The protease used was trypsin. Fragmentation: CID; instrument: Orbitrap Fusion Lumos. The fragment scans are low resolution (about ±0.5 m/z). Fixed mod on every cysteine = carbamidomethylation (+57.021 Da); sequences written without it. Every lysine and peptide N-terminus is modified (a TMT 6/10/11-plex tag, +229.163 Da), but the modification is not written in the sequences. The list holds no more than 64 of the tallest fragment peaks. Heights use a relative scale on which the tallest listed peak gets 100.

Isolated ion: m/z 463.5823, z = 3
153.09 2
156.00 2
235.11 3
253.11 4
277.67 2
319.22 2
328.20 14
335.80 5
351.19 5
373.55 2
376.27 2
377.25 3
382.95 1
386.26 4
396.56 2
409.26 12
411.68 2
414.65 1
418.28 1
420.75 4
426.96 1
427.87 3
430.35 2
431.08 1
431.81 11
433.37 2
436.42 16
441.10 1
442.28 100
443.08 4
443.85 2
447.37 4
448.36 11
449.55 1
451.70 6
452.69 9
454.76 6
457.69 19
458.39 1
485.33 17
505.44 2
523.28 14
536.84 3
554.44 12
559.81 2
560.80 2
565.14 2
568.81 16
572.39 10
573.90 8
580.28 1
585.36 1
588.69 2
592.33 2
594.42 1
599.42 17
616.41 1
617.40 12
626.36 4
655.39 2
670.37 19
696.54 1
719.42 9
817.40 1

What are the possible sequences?
VGVSM[Oxidation]FNRPH (0.99)

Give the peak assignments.
y2-H2O: 235.11
y2: 253.11
y5^2+: 335.80
b5-H2O^2+: 351.19
b2: 386.26
y3: 409.26
y7^2+: 452.69
precursor-H2O^3+: 457.69
b3: 485.33
y4: 523.28
b4-H2O: 554.44
b8-H2O^2+: 559.81
b8^2+: 568.81
b4: 572.39
b9^2+: 617.40
y5: 670.37
b5: 719.42
y6: 817.40

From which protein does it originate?
Transmembrane protein 14C (TMEM14C, Q9P0S9), residues 103 to 112.